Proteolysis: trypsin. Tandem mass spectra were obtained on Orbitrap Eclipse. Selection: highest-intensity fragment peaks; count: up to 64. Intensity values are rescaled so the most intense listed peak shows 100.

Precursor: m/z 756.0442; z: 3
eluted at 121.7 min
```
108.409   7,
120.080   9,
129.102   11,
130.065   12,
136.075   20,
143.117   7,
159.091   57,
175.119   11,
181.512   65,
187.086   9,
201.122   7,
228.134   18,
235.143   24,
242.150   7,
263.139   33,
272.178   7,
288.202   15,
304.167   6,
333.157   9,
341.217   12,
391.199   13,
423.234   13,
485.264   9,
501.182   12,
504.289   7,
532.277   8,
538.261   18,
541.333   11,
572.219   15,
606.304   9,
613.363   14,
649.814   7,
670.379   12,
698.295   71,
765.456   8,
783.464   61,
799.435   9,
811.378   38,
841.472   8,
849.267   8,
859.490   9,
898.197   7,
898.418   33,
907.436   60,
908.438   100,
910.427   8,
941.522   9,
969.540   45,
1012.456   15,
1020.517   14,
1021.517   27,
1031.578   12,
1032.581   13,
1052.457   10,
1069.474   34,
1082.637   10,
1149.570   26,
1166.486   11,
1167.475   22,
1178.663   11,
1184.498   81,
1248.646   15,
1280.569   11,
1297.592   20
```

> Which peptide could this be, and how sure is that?
  GLKLEELWLDGNSLC[Carbamidomethyl]DTFR: 99%

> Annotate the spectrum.
y1 at 175.119 | y3 at 423.234 | y4 at 538.261 | y5 at 698.295 | y6 at 811.378 | y7 at 898.418 | y8 at 1012.456 | y9 at 1069.474 | y10 at 1184.498 | y11 at 1297.592 | b5 at 541.333 | b6 at 670.379 | b7 at 783.464 | b8 at 969.540 | b9 at 1082.637 | y9-NH3 at 1052.457 | y10-H2O at 1166.486 | y10-NH3 at 1167.475 | y11-NH3 at 1280.569 | b7-H2O at 765.456 | a2 at 143.117 | SL internal at 201.122 | LEEL internal at 485.264 | Imm-F at 120.080 | Imm-W at 159.091